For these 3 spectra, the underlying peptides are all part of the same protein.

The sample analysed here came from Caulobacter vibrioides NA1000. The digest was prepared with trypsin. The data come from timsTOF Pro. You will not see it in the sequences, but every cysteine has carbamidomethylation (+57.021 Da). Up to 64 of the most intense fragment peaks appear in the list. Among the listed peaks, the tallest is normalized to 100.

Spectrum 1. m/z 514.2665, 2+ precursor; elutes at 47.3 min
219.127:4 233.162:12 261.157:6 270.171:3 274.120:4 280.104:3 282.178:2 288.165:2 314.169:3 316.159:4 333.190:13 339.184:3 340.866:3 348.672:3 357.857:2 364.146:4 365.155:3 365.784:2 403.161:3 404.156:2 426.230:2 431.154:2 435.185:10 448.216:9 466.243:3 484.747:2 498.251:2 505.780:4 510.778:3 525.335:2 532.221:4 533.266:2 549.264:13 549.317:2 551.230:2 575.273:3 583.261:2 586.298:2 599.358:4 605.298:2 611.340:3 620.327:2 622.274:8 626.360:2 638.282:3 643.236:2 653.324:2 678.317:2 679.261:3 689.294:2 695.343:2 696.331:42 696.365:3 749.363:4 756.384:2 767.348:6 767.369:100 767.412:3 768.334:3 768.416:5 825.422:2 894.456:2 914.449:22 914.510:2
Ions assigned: 333.190 = y2 +WK, 448.216 = y3 +D, 549.264 = y4 +T, 696.331 = y5 +F, 348.672 = y5 2+, 767.369 = y6 +A, 914.449 = y7 +F, 261.157 = b2 +LF, 695.343 = b6, 678.317 = y5-H2O, 749.363 = y6-H2O, 233.162 = a2, 364.146 = int(FTD), 403.161 = int(TDW), 435.185 = int(AFTD)
Candidate: LFAFTDWK, 99%

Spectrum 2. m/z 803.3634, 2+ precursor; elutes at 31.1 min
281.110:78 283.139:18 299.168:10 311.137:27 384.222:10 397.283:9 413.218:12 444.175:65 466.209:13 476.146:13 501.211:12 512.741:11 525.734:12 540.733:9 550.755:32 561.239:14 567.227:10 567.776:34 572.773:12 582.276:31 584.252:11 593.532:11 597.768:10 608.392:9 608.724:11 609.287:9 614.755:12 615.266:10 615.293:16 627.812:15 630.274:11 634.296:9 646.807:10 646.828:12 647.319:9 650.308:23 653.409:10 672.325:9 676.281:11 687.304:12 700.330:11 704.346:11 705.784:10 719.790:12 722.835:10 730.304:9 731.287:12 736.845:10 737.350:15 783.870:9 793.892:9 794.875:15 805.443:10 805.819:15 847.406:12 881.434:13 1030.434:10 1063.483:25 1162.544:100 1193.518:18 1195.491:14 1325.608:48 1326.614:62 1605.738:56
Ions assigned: 281.110 = y2 +FD, 444.175 = y3 +Y, 1030.434 = y8, 1193.518 = y9 +Y, 299.168 = b3 +LNA, 413.218 = b4 +N, 847.406 = b7 +YDR, 1063.483 = b9 +DT, 1162.544 = b10 +V, 1325.608 = b11 +Y, 736.845 = b12 2+ +F, 572.773 = b10-H2O 2+, 737.350 = b12 2+ iso1, 1326.614 = b11 iso1
Candidate: LNANYDRDTVYFD, 99%

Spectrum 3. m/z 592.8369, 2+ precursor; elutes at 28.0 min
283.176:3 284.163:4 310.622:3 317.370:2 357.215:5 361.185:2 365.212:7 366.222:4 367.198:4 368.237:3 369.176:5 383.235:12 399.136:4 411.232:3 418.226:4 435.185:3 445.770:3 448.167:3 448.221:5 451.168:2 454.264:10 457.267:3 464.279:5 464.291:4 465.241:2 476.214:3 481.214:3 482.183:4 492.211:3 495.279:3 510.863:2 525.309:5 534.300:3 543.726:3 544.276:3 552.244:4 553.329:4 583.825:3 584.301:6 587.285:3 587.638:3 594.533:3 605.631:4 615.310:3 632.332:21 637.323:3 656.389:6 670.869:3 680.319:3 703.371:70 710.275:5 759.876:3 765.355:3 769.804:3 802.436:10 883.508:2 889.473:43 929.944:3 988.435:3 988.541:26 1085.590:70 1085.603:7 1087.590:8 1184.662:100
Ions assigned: 361.185 = y3 +GER, 448.221 = y4 +S, 632.332 = y6 +AI, 703.371 = y7 +A, 802.436 = y8 +V, 889.473 = y9 +S, 988.541 = y10 +V, 1085.590 = y11 +P, 383.235 = b4, 553.329 = b6 +VA, 544.276 = y5-NH3, 615.310 = y6-NH3, 534.300 = y11-H2O 2+, 365.212 = b4-H2O, 464.291 = b5-H2O, 583.825 = precursor-H2O 2+, 1184.662 = precursor, 357.215 = int(VSVA), 454.264 = int(PVSVA)
Candidate: VPVSVAAISGER, 99%

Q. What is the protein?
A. TonB-dependent receptor (CCNA_02048, A0A0H3C9P0).

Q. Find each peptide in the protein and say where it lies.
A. VPVSVAAISGER (55-66), LNANYDRDTVYFD (279-291), LFAFTDWK (641-648).

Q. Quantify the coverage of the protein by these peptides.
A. They account for 33 of the protein's 726 residues (5%).